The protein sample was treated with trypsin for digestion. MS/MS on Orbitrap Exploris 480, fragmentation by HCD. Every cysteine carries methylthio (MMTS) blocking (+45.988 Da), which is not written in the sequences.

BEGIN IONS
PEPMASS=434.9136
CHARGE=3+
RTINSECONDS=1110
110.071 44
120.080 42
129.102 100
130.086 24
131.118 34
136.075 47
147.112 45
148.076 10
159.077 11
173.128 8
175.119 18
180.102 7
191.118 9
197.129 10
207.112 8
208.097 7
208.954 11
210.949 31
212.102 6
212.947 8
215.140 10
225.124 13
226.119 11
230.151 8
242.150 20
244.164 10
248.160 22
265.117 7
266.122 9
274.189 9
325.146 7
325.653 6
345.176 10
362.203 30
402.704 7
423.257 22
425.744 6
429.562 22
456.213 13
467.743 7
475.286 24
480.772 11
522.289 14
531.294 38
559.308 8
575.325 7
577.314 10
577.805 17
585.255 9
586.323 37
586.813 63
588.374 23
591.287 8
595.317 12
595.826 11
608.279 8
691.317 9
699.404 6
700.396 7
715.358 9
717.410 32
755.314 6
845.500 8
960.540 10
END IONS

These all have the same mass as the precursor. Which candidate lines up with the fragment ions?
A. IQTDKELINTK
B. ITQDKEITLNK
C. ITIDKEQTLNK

IQTDKELINTK, labeled A.

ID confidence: 99%
Interpreted peaks:
mz,ion
129.10,y1-H2O
130.09,y1-NH3
147.11,y1
225.12,b2-NH3
230.15,y2-H2O
242.15,b2
248.16,y2
345.18,y3-NH3
362.20,y3
423.26,y7²⁺
475.29,y4
480.77,y8²⁺
522.29,y9-H2O²⁺
531.29,y9²⁺
586.32,b5
586.81,y10-NH3²⁺
588.37,y5
595.32,y10²⁺
699.40,y6-H2O
700.40,y6-NH3
715.36,b6
717.41,y6
845.50,y7
960.54,y8